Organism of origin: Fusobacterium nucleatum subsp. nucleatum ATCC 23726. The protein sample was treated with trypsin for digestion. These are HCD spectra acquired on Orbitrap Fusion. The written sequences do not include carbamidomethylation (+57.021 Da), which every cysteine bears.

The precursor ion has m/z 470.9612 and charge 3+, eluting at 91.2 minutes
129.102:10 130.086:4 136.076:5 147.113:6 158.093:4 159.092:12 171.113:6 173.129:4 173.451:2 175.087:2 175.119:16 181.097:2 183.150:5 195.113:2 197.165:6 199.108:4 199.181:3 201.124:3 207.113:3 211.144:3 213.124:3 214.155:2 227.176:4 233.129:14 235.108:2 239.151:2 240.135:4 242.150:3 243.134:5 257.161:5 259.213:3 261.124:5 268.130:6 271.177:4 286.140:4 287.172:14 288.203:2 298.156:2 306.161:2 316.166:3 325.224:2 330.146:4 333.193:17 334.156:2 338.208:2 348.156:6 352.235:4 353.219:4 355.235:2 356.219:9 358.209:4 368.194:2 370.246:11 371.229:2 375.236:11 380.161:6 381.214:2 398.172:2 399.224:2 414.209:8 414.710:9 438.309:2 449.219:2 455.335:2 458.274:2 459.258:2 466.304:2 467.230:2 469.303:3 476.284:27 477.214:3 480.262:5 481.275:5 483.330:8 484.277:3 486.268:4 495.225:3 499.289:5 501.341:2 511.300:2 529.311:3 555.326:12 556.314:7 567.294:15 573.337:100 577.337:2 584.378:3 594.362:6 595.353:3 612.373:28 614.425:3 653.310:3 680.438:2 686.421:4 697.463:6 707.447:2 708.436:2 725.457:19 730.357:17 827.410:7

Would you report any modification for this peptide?
None.

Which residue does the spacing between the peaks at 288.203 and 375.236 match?
The match is serine (S): gap 87.033, residue mass 87.032.

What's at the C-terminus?
R = arginine.

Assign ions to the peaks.
* 158.093 = y1-NH3
* 171.113 = internal PT-CO
* 173.129 = internal SL-CO
* 175.119 = y1
* 181.097 = internal PT-H2O
* 183.150 = internal LP-CO
* 199.108 = internal PT
* 199.181 = internal IL-CO
* 201.124 = internal SL
* 211.144 = internal LP
* 214.155 = internal QI-CO
* 227.176 = internal IL
* 239.151 = b2-H2O
* 240.135 = b2-NH3
* 242.150 = internal QI
* 243.134 = internal LE
* 257.161 = b2
* 268.130 = internal PTS-H2O
* 271.177 = y2-NH3
* 286.140 = internal PTS
* 287.172 = y5++
* 288.203 = y2
* 338.208 = internal ILE-H2O
* 352.235 = b3-H2O
* 353.219 = b3-NH3
* 355.235 = internal QIL
* 356.219 = internal ILE
* 358.209 = y3-NH3
* 370.246 = b3
* 375.236 = y3
* 399.224 = internal LPTS
* 455.335 = a4
* 458.274 = y4-H2O
* 459.258 = y4-NH3
* 466.304 = b4-NH3
* 469.303 = internal ILEI
* 476.284 = y4
* 483.330 = b4
* 484.277 = internal QILE
* 555.326 = y5-H2O
* 556.314 = y5-NH3
* 573.337 = y5
* 584.378 = a5
* 594.362 = b5-H2O
* 612.373 = b5
* 686.421 = y6
* 697.463 = a6
* 707.447 = b6-H2O
* 708.436 = b6-NH3
* 725.457 = b6

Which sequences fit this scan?
KQILEILPTSLR
Assignment confidence: almost certain

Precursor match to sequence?
Error in ppm: +0.8 (calculated m/z 470.9608).

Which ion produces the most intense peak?
m/z 573.337 is assigned as y5, that is, the last 5 residues (PTSLR), charge 1+.